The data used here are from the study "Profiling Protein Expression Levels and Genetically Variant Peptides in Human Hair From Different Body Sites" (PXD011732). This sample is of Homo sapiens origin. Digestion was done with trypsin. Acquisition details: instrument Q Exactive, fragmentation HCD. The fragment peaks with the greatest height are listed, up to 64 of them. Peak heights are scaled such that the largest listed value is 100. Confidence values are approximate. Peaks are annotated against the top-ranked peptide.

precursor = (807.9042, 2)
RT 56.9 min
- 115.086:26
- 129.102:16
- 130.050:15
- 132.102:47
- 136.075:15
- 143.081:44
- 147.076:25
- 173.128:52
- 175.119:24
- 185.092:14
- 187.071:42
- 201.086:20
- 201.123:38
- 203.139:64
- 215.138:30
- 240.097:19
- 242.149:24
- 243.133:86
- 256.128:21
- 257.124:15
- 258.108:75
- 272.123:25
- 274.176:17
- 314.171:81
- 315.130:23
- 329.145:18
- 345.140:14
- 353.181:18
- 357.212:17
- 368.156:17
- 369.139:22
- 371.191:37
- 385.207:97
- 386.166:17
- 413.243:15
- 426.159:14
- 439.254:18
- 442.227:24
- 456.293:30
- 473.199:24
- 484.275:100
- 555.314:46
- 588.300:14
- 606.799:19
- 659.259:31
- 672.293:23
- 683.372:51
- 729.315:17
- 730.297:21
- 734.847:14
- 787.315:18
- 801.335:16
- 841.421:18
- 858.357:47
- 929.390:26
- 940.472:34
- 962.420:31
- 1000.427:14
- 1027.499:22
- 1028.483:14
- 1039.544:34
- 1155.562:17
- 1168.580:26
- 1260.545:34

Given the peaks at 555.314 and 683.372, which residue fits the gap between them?
For a gap of 128.058, the match is glutamine (Q), with residue mass 128.059.

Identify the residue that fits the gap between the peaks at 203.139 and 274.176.
Gap: 71.037 | Match: alanine (A) | Residue mass: 71.037

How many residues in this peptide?
16 amino acid residues.

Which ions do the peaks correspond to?
132.102 y(1), 203.139 y(2), 215.138 a(2), 240.097 internal GEA-H2O, 242.149 internal AAV, 243.133 b(2), 258.108 internal GEA, 272.123 internal EAA, 274.176 y(3), 314.171 b(3), 315.130 internal QGE, 329.145 internal GEAA, 345.140 internal QSE, 357.212 a(4), 368.156 internal EQQ-H2O, 371.191 internal EAAV, 385.207 b(4), 386.166 internal EQQ, 442.227 y(5)-H2O, 473.199 internal QSEQ, 484.275 b(5), 555.314 b(6), 588.300 y(6), 683.372 b(7), 1027.499 b(10), 1155.562 b(11)

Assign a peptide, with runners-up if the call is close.
LEAAVAQSEQQGEAAL (very high)

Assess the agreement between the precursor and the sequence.
theoretical_mz=807.9021; error=+2.6 ppm.

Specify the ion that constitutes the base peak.
m/z 484.275, ion b(5), the first 5 residues (LEAAV), charge 1+.